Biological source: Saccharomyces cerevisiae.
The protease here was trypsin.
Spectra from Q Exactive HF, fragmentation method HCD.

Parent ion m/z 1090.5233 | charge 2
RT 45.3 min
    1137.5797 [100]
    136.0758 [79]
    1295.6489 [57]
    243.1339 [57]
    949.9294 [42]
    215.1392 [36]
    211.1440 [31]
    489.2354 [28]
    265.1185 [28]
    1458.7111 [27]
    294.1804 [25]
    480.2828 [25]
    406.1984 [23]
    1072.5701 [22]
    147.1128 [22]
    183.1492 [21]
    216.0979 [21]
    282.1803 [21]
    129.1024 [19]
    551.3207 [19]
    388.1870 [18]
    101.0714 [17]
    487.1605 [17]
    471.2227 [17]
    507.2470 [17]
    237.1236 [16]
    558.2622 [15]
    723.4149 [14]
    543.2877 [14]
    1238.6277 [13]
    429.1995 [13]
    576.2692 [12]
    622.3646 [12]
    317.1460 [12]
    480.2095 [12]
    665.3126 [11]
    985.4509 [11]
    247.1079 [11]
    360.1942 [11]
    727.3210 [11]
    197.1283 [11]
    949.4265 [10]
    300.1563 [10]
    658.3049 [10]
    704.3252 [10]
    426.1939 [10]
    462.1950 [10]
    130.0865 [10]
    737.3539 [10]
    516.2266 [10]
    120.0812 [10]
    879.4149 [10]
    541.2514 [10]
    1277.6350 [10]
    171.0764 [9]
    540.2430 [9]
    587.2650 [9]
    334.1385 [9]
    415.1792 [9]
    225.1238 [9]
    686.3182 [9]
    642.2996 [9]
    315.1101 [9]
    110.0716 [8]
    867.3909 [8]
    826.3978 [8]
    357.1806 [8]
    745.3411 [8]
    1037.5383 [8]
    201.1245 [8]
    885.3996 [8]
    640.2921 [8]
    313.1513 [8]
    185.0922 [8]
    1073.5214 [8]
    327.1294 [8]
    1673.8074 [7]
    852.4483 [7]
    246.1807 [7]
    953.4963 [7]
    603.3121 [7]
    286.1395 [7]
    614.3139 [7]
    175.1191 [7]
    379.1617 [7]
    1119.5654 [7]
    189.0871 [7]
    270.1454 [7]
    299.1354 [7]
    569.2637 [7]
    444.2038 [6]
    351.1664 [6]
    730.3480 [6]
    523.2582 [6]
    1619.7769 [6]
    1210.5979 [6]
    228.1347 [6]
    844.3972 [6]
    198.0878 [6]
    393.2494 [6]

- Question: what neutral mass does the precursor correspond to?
  It is 2179.032 Da, since (m/z − 1.00728) × 2 gives that value.

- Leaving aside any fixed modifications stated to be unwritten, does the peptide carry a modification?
  No, nothing to report.

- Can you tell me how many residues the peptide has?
  It has 20 residues.

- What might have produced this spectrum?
  ELYTSQYGTPSTETAASVFK
Probability: 99%

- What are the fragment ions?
  * 147.11 = y1
* 294.18 = y2
* 393.25 = y3
* 480.28 = y4
* 551.32 = y5
* 852.45 = y8
* 953.50 = y9
* 1137.58 = y11
* 1238.63 = y12
* 1295.65 = y13
* 1458.71 = y14
* 1673.81 = y16
* 243.13 = b2
* 406.20 = b3
* 507.25 = b4
* 885.40 = b7
* 129.10 = y1-H2O
* 130.09 = y1-NH3
* 1119.57 = y11-H2O
* 1277.64 = y13-H2O
* 879.41 = y17-NH3²⁺
* 225.12 = b2-H2O
* 388.19 = b3-H2O
* 489.24 = b4-H2O
* 576.27 = b5-H2O
* 704.33 = b6-H2O
* 867.39 = b7-H2O
* 215.14 = a2
* 171.08 = int. TS-H2O
* 185.09 = int. PS
* 189.09 = int. TS
* 198.09 = int. SQ-H2O
* 216.10 = int. SQ
* 237.12 = int. YT-CO
* 247.11 = int. YT-H2O
* 265.12 = int. YT
* 286.14 = int. TPS
* 299.14 = int. TSQ-H2O
* 317.15 = int. TSQ
* 379.16 = int. SQY
* 480.21 = int. YTSQ
* 587.27 = int. PSTETA
* 101.07 = Imm-Q
* 120.08 = Imm-F
* 136.08 = Imm-Y

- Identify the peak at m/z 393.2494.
  The ion y3 accounts for m/z 393.2494: the last 3 residues (VFK), charge 1+.

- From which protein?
  Proteasome subunit beta type-1 (PRE3, P38624), residues 83 to 102.

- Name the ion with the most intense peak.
  m/z 1137.5797 = y11; the last 11 residues (PSTETAASVFK), charge 1+.